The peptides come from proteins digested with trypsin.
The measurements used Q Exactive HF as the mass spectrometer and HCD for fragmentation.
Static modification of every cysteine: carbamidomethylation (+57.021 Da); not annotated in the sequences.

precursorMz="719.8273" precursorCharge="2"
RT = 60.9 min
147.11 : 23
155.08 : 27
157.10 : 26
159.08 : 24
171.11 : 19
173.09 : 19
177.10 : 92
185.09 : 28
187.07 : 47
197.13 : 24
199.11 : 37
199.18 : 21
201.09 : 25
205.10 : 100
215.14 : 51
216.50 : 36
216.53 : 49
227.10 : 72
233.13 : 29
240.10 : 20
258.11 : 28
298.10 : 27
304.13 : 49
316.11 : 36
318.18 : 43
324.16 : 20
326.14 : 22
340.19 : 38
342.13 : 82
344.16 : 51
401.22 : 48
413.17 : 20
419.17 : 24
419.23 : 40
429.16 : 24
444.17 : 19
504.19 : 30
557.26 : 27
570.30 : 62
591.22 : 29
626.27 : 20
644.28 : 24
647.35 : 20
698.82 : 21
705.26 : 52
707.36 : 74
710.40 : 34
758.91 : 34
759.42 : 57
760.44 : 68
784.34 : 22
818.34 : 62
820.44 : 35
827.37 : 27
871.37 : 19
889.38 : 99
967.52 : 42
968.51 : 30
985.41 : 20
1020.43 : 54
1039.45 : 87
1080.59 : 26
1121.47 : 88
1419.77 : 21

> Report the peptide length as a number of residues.
Peptide length = 13 residues.

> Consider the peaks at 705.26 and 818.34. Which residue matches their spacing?
The residue matching the gap of 113.08 is leucine or isoleucine (L/I), residue mass 113.08.

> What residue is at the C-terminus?
The residue is serine (S).

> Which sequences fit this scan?
#1 GFITMALNSCHTS (99%)

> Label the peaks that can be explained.
mz,ion
205.10,b2
889.38,y8
177.10,a2
1121.47,y10
818.34,y7
1020.43,y9
705.26,y6
344.16,y3
304.13,int(TMA)
401.22,b4-H2O
318.18,b3
419.23,b4
504.19,y4
591.22,y5
326.14,y3-H2O
871.37,y8-H2O

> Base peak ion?
The peak at m/z 205.10 belongs to b2, i.e. the first 2 residues (GF), charge 1+.